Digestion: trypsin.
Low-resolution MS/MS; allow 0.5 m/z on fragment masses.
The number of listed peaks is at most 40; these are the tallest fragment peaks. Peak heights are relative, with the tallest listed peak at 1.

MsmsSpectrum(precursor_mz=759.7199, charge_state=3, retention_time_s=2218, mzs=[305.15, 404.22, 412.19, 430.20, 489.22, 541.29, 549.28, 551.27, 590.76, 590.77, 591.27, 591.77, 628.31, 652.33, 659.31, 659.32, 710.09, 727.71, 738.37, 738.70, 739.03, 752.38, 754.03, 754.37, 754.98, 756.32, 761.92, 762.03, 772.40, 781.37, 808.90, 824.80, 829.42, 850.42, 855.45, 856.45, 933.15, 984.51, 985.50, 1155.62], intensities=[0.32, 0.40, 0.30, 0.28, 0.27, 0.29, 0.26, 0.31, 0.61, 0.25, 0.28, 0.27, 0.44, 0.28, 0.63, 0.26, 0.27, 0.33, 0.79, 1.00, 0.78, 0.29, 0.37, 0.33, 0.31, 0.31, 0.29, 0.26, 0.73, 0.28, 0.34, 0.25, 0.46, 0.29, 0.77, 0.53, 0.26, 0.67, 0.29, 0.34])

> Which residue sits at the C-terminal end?
Lysine (K).

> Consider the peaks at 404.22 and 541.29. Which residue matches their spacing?
The residue matching the gap of 137.07 is histidine (H), residue mass 137.06.

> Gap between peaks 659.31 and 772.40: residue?
With a residue mass of 113.08, leucine or isoleucine (L/I) matches the gap of 113.09.

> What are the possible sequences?
NGRLAM[+15.9949]IGM[+15.9949]FGLEVQSHVTGK
How sure: 99%

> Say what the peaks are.
305.15 y3 | 404.22 y4 | 489.22 b9^2 | 541.29 y5 | 549.28 y10^2 | 590.76 b11^2 | 628.31 y6 | 659.31 b6 | 752.38 b14-H2O^2 | 756.32 y7 | 772.40 b7 | 829.42 b8 | 855.45 y8 | 856.45 y8 M+1 | 984.51 y9 | 985.50 y9 M+1